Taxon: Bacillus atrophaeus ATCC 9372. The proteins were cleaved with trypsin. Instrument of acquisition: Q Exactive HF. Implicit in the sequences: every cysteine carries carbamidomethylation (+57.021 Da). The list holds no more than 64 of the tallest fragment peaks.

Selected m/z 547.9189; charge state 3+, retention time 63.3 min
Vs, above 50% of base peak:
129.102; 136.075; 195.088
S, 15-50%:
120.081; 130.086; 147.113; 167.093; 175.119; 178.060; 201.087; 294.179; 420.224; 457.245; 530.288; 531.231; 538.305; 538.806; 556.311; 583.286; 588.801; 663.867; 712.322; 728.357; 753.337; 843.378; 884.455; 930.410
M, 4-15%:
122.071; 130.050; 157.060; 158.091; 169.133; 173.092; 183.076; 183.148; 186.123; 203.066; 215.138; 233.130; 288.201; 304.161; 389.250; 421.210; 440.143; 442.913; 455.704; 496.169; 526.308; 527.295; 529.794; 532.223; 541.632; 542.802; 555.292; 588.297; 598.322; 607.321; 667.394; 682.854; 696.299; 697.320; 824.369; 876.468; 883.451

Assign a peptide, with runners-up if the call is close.
1. KGYAYESDGDVYFK | 0.99

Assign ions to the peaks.
120.081: imm F
129.102: y1-18
130.086: y1-17
136.075: imm Y
147.113: y1
186.123: b2
294.179: y2
420.224: b4
457.245: y3
538.305: y4-18
555.292: a5
556.311: y4
583.286: b5
712.322: b6
728.357: y6
843.378: y7
930.410: y8

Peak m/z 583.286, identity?
m/z 583.286 = b5; the first 5 residues (KGYAY), charge 1+.

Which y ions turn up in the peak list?
y1, y2, y3, y4, y6, y7 and y8.

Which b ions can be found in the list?
b2, b4, b5 and b6.